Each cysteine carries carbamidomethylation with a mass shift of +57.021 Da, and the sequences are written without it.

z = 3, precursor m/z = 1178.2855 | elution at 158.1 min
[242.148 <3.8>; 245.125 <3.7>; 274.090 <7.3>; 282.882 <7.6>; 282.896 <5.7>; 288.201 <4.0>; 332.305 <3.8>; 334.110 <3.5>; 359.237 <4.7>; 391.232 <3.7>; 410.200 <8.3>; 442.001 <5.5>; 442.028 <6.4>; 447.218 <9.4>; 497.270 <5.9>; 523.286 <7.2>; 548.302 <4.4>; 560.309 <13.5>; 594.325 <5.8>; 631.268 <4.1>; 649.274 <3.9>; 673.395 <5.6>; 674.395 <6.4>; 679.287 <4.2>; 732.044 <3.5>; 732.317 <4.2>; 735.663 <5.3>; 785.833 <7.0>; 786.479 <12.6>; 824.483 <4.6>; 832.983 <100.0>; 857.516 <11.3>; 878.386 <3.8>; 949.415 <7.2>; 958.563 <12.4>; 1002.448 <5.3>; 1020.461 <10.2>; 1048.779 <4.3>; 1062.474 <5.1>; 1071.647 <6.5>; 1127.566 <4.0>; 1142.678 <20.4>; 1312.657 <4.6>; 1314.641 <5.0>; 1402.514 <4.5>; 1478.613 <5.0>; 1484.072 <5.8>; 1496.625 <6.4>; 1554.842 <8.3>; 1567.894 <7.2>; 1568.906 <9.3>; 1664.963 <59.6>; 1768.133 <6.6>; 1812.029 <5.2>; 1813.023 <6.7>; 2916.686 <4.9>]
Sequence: SADDFLTQAAMTDAGLLFPPSQIALTAILNSALR
Estimated probability: 90%
Competing matches: none
Precursor mass error: +1.8 ppm | Bond coverage: 16 of 33 | Protein: Cyclin-H (CCNH, A0A671Y739) | Species: Sparus aurata | Measured neutral mass: 3531.835 Da | Order not shown by the fragments: S1-L6, T7-Q8, M11-L17, P20-I23, N30-S31, L33-R34
Identified fragments: internal QI (242.148); internal FP (245.125); y2+ (288.201); y3+ (359.237); internal PPSQ (410.200); internal PSQIA (497.270); internal PPSQI (523.286); y5+ (560.309); internal PPSQIA (594.325); b6-H2O+ (631.268); b6+ (649.274); y6+ (673.395); b7-H2O+ (732.317); y7+ (786.479); y16++ (832.983); y8+ (857.516); b8+ (878.386); b9+ (949.415); y9+ (958.563); b10-H2O+ (1002.448); b10+ (1020.461); y10+ (1071.647); y11+ (1142.678); b15-NH3+ (1478.613); y15+ (1567.894); y15+ isotope (1568.906); y16+ (1664.963); y17+ (1812.029); y17+ isotope (1813.023)

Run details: The sample analysed here came from Sparus aurata. Recorded for this sample: material: skin mucus; treatment: hypoxia. Digestion enzyme: trypsin. Recorded on Q Exactive.